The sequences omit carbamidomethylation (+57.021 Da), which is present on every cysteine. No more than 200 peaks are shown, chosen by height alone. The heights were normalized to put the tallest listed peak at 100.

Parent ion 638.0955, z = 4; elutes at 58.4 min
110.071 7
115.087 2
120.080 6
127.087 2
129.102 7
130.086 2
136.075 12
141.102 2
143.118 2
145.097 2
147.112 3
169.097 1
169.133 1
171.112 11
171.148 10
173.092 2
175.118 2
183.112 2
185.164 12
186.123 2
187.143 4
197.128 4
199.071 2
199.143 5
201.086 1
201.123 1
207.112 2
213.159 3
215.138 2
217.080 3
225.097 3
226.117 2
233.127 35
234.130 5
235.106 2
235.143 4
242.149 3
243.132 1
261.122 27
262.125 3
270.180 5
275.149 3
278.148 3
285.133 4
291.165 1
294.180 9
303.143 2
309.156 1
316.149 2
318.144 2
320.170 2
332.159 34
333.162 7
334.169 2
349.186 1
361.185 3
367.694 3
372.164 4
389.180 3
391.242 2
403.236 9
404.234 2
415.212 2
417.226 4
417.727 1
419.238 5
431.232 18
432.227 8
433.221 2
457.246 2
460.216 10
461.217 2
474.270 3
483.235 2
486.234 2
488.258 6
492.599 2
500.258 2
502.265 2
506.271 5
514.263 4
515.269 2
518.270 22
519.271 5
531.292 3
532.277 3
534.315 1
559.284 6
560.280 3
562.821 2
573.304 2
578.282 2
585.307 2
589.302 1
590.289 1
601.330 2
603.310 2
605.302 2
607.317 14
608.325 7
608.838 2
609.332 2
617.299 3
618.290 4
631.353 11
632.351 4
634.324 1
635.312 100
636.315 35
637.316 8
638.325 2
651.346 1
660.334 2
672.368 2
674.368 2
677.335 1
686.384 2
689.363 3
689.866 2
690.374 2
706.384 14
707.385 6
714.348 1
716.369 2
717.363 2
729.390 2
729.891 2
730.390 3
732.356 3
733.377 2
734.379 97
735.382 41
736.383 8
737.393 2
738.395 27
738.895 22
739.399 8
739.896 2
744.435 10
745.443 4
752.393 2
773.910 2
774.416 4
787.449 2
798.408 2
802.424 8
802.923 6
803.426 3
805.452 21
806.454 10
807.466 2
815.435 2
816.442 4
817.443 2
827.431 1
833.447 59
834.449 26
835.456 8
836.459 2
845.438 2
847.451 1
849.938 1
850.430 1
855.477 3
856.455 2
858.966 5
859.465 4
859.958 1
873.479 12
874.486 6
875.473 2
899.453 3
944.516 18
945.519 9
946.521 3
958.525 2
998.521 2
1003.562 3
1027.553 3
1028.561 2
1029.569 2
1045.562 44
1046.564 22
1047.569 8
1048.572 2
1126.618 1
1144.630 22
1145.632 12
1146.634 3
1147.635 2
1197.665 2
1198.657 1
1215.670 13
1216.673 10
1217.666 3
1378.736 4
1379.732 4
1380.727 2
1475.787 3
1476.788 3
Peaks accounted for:
- 147.112: y1
- 294.180: y2
- 518.270: y4
- 631.353: y5
- 744.435: y6
- 873.479: y7
- 944.516: y8
- 1045.562: y9
- 1144.630: y10
- 1215.670: y11
- 1378.736: y12
- 1475.787: y13
- 738.395: y13^2+
- 492.599: y13^3+
- 773.910: y14^2+
- 802.424: y15^2+
- 858.966: y16^2+
- 320.170: b2
- 419.238: b3
- 506.271: b4
- 635.312: b5
- 734.379: b6
- 367.694: b6^2+
- 833.447: b7
- 417.226: b7^2+
- 129.102: y1-H2O
- 130.086: y1-NH3
- 500.258: y4-H2O
- 856.455: y7-NH3
- 1027.553: y9-H2O
- 1126.618: y10-H2O
- 1197.665: y11-H2O
- 729.390: y13-H2O^2+
- 303.143: b2-NH3
- 488.258: b4-H2O
- 617.299: b5-H2O
- 618.290: b5-NH3
- 309.156: b5-H2O^2+
- 716.369: b6-H2O
- 815.435: b7-H2O
- 391.242: a3
- 607.317: a5
- 706.384: a6
- 805.452: a7
- 141.102: internal-AP-CO
- 143.118: internal-IG-CO
- 145.097: internal-TA-CO
- 169.097: internal-AP
- 171.112: internal-IG
- 171.148: internal-VV-CO
- 173.092: internal-TA
- 183.112: internal-VT-H2O
- 185.164: internal-VI-CO
- 199.071: internal-SE-H2O
- 199.143: internal-VV
- 201.086: internal-AE
- 201.123: internal-VT
- 207.112: internal-YA-CO
- 213.159: internal-VI
- 215.138: internal-EL-CO
- 217.080: internal-SE
- 225.097: internal-SH
- 226.117: internal-GAP
- 233.127: internal-PY-CO
- 235.106: internal-YA
- 242.149: internal-IGA
- 243.132: internal-EL
- 261.122: internal-PY
- 270.180: internal-VIG
- 285.133: internal-HF
- 316.149: internal-VSE
- 332.159: internal-APY
- 372.164: internal-SHF
- 389.180: internal-GAPY
- 532.277: internal-PYAVT
- 603.310: internal-PYAVTA
- 110.071: imm(H)
- 120.080: imm(F)
- 136.075: imm(Y)
- 234.130: internal-PY-CO 13C
- 262.125: internal-PY 13C
- 333.162: internal-APY 13C
- 334.169: internal-APY 13C2
- 417.727: b7^2+ 13C
- 519.271: y4 13C
- 608.325: a5 13C
- 609.332: a5 13C2
- 632.351: y5 13C
- 636.315: b5 13C
- 637.316: b5 13C2
- 638.325: b5 13C3
- 707.385: a6 13C
- 729.891: y13-H2O^2+ 13C
- 730.390: y13-H2O^2+ 13C2
- 735.382: b6 13C
- 736.383: b6 13C2
- 737.393: b6 13C3
- 738.895: y13^2+ 13C
- 739.399: y13^2+ 13C2
- 739.896: y13^2+ 13C3
- 745.443: y6 13C
- 802.923: y15^2+ 13C
- 803.426: y15^2+ 13C2
- 806.454: a7 13C
- 834.449: b7 13C
- 835.456: b7 13C2
- 836.459: b7 13C3
- 859.465: y16^2+ 13C
- 874.486: y7 13C
- 945.519: y8 13C
- 946.521: y8 13C2
- 1028.561: y9-H2O 13C
- 1029.569: y9-H2O 13C2
- 1046.564: y9 13C
- 1047.569: y9 13C2
- 1048.572: y9 13C3
- 1145.632: y10 13C
- 1146.634: y10 13C2
- 1147.635: y10 13C3
- 1216.673: y11 13C
- 1379.732: y12 13C
- 1380.727: y12 13C2
- 1476.788: y13 13C
Plausible peptides:
1) RYVSEVVIGAPYAVTAELLSHFK | 0.99
Modified residues: none
Elemental formula: C119H185N29O33
Calculated monoisotopic mass: 2548.3690 Da
Precursor error: -6.3 ppm
Share of listed intensity explained: 85%
Species: Homo sapiens

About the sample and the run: organism=Homo sapiens. Frag. method: HCD.